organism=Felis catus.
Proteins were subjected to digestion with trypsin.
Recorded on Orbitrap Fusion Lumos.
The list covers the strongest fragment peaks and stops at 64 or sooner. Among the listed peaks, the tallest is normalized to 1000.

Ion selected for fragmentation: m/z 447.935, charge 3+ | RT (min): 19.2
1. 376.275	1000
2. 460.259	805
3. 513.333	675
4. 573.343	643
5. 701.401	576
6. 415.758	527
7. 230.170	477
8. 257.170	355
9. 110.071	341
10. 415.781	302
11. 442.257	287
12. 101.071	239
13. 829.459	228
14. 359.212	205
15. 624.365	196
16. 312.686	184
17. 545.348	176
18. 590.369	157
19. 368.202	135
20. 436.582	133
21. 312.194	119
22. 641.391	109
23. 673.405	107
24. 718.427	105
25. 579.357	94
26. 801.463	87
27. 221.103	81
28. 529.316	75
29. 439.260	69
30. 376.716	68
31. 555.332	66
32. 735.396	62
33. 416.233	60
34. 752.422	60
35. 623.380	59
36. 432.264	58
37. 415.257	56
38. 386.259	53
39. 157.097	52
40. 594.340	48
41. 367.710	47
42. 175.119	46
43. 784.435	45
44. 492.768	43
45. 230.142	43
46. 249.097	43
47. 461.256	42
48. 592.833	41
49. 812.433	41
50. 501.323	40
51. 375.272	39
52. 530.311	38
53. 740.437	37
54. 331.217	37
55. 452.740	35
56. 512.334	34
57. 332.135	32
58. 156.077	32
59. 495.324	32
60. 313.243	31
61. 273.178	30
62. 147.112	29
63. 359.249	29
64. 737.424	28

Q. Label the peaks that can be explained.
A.
Imm-Q 101.071
Imm-H 110.071
tag ion 230.170
y2(2+) 257.170
y3-NH3(2+) 312.686
a1 331.217
b1 359.212
y1-NH3 359.249
y1 376.275
y4-NH3(2+) 376.716
a2 432.264
precursor-NH3(3+) 442.257
b2 460.259
y2-H2O 495.324
y2 513.333
a3 545.348
b3-H2O 555.332
b3 573.343
y3-H2O 623.380
y3-NH3 624.365
y3 641.391
a4 673.405
b4 701.401
y4-NH3 752.422
a5 801.463
b5-NH3 812.433
b5 829.459

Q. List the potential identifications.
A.
1. (tmt)-ETLQQHK(tmt) (confident)

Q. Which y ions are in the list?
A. y1, y2 and y3.